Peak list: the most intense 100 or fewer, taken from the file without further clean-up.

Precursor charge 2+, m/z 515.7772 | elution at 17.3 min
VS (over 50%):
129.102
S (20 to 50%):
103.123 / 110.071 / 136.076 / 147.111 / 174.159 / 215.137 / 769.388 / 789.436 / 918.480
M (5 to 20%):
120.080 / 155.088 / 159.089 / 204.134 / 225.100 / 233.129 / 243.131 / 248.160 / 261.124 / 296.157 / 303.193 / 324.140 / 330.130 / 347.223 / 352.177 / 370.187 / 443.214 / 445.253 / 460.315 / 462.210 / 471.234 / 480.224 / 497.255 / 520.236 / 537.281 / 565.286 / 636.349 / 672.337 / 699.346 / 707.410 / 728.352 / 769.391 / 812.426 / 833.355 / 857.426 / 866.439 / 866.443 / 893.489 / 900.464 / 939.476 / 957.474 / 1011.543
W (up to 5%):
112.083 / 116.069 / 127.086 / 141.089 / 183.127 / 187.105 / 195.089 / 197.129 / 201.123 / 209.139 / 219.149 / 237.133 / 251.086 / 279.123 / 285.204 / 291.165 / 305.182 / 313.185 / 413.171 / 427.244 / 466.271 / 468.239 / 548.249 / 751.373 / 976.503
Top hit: HWGAIYVGK
Conf.: likely, 75%
Next best: another sequence or form (long shot, 25%)
Measured neutral mass: 1029.540 Da
Assignments:
  129.102 y(1)-H2O
  110.071 immonium H
  136.076 immonium Y
  147.111 y(1)
  204.134 y(2)
  728.352 b(6)
  565.286 b(5)
  893.489 y(8)
  324.140 b(2)
  707.410 y(7)
  866.439 b(8)-H2O
  187.105 y(2)-NH3
  466.271 y(4)

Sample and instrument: The enzyme used for digestion was trypsin.